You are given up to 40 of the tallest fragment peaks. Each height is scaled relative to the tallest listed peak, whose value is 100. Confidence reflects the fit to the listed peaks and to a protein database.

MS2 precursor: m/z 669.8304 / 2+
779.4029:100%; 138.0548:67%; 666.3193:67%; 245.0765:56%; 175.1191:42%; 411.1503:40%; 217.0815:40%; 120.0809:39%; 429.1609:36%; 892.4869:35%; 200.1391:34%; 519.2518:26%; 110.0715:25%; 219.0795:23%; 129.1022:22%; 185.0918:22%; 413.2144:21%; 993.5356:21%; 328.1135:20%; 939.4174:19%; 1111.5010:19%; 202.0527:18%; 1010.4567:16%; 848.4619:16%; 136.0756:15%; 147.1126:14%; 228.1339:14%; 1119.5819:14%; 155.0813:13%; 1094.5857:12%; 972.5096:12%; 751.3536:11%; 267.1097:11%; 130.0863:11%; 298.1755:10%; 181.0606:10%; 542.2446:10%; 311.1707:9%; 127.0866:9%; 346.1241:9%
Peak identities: y1 at 175.1191 | y4 at 519.2518 | y5 at 666.3193 | y6 at 779.4029 | y7 at 892.4869 | y8 at 993.5356 | y9 at 1094.5857 | b2 at 245.0765 | b3 at 346.1241 | b3-H2O at 328.1135 | b4-H2O at 429.1609 | b5-H2O at 542.2446 | a2 at 217.0815 | imm F at 120.0809
Top hit: DETTIIFSQER
P(correct): 0.65
Other possibilities: DETTILFSQER (0.35)
Observed mass: 1337.646 Da

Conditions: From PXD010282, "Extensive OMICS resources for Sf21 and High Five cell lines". The study's record names Spodoptera frugiperda and Trichoplusia ni. Sample conditions: strain: Sf21; material: cells; extract: tryptic peptides, high pH reversed-phase prefractionated; method: MaxQuant Andromeda peak list, HCD FTMS. The digestion used trypsin. The software merged each recognised isotope cluster into one peak at charge 1.